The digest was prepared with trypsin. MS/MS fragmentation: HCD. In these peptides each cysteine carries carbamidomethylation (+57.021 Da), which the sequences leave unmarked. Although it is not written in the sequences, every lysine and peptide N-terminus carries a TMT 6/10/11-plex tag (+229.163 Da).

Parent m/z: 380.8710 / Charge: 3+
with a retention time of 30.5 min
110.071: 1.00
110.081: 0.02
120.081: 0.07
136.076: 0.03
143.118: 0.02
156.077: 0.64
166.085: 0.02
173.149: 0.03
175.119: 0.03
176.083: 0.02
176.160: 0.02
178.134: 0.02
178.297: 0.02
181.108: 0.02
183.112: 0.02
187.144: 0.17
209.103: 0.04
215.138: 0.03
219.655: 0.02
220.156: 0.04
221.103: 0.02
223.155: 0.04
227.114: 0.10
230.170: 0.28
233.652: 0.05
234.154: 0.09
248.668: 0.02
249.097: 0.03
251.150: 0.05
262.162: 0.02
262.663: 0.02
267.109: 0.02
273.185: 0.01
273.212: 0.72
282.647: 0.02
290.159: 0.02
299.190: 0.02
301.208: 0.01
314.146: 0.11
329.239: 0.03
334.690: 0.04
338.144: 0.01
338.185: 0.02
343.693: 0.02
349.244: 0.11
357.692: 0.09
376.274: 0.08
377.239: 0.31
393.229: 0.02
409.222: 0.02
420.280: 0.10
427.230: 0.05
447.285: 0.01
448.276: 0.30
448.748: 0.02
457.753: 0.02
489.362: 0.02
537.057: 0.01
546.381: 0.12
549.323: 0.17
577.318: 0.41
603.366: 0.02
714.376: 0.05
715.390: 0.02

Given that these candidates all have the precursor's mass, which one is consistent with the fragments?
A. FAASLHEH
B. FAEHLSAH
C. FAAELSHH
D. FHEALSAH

B, which is FAEHLSAH.

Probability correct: 99%
Assignments: 110.07 [imm. H] | 120.08 [imm. F] | 156.08 [y1] | 209.10 [y2-H2O] | 223.16 [int HL-CO] | 227.11 [y2] | 230.17 [intact tag] | 249.10 [int EH-H2O] | 251.15 [int HL] | 267.11 [int EH] | 282.65 [y5²⁺] | 314.15 [y3] | 338.14 [int AEH] | 338.19 [int HLS] | 349.24 [a1] | 357.69 [b4²⁺] | 377.24 [b1] | 409.22 [y4-H2O] | 420.28 [a2] | 427.23 [y4] | 448.28 [b2] | 448.75 [b6-H2O²⁺] | 457.75 [b6²⁺] | 549.32 [a3] | 577.32 [b3] | 714.38 [b4]